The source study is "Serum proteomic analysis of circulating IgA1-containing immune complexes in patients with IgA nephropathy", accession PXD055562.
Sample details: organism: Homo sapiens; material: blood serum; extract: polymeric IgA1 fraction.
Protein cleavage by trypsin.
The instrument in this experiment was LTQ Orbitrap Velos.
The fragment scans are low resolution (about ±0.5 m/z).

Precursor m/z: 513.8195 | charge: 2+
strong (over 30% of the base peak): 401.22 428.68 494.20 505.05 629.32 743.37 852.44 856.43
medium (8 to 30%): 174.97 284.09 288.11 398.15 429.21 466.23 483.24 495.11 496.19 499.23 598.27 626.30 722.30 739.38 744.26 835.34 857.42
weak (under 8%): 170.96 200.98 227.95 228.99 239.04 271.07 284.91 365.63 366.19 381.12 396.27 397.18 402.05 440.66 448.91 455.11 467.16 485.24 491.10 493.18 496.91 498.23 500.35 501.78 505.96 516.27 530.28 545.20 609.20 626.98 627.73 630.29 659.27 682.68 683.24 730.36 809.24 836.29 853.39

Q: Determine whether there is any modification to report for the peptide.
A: Negative.

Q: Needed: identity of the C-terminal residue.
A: R = arginine.

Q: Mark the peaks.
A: 174.97: y1+; 288.11: y2+; 401.22: y3+; 516.27: y4+; 629.32: y5+; 743.37: y6+; 856.43: y7+; 428.68: y7++; 485.24: y8++; 170.96: b2+; 284.09: b3+; 398.15: b4+; 626.30: b6+; 739.38: b7+; 852.44: b8+; 271.07: y2-NH3+; 498.23: y4-H2O+; 499.23: y4-NH3+; 381.12: b4-NH3+; 493.18: b5-H2O+; 494.20: b5-NH3+; 609.20: b6-NH3+; 722.30: b7-NH3+; 835.34: b8-NH3+; 483.24: a5+; 598.27: a6+; 505.05: parent-H2O++; 402.05: y3+ isotope; 495.11: b5-NH3+ isotope; 500.35: y4-NH3+ isotope; 630.29: y5+ isotope; 744.26: y6+ isotope; 836.29: b8-NH3+ isotope; 853.39: b8+ isotope; 857.42: y7+ isotope

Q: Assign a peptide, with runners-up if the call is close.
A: {"GLLNIDLLR": 0.99}

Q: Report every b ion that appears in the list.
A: b2, b3, b4, b6, b7 and b8.